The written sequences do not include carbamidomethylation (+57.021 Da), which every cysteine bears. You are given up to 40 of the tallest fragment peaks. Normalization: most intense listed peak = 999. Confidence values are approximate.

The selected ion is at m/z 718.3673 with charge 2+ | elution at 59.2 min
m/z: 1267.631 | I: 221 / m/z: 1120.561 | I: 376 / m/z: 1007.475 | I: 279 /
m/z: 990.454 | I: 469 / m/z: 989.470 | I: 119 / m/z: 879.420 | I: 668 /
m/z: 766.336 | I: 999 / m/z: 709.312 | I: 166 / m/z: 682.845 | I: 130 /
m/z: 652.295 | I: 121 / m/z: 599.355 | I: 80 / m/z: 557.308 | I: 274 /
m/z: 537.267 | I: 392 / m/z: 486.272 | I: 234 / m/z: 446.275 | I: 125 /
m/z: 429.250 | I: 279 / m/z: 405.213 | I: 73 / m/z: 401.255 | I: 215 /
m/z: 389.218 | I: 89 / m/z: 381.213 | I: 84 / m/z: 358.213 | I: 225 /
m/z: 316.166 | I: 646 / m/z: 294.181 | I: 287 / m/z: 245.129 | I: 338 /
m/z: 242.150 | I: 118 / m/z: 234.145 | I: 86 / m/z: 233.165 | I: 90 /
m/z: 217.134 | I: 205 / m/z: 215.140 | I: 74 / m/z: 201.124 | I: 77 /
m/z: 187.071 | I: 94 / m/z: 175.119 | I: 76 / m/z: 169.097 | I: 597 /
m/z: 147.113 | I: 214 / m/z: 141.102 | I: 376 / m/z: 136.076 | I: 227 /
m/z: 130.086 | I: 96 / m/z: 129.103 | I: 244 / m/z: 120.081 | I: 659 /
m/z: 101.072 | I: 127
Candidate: APFLQIGGN[Deamidated]NEFK
Reliability: 90%
Competing matches: APFLQIGGNN[Deamidated]EFK 5%
Same sequence; the site is what is uncertain.
Chemical formula: C66H98N16O20
Calculated monoisotopic mass: 1434.7143 Da
Precursor mass error: +4.0 ppm
Intensity explained: 91%
Cleavages seen: 11 of 12
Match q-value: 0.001
Neutral mass: 1434.720 Da
Identified fragments, assuming the first: 766.336 y7, 879.420 y8, 120.081 imm(F), 316.166 b3, 169.097 b2, 990.454 y9-NH3, 537.267 y4, 141.102 a2, 1120.561 y10, 245.129 int. PF, 294.181 y2, 429.250 b4, 1007.475 y9, 557.308 b5, 129.103 y1-H2O, 486.272 int. PFLQ, 358.213 int. PFL, 1267.631 y11, 401.255 a4, 147.113 y1, 217.134 int. PF-CO, 709.312 y6, 682.845 y12^2+, 101.072 imm(Q), 652.295 y5, 989.470 y9-H2O, 242.150 int. LQ, 130.086 y1-NH3, 389.218 int. FLQ, 599.355 int. PFLQI, 405.213 y3-H2O

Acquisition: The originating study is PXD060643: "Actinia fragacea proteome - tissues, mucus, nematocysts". Organism(s): Actinia fragacea. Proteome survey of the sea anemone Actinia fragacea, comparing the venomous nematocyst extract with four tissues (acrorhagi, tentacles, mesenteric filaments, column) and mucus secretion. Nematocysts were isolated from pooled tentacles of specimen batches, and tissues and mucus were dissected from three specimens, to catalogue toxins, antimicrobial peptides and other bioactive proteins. Conditions of this sample: extract: SDT buffer protein extract, trypsin digest. The proteins underwent trypsin digestion. Acquisition details: instrument Q Exactive HF, fragmentation HCD.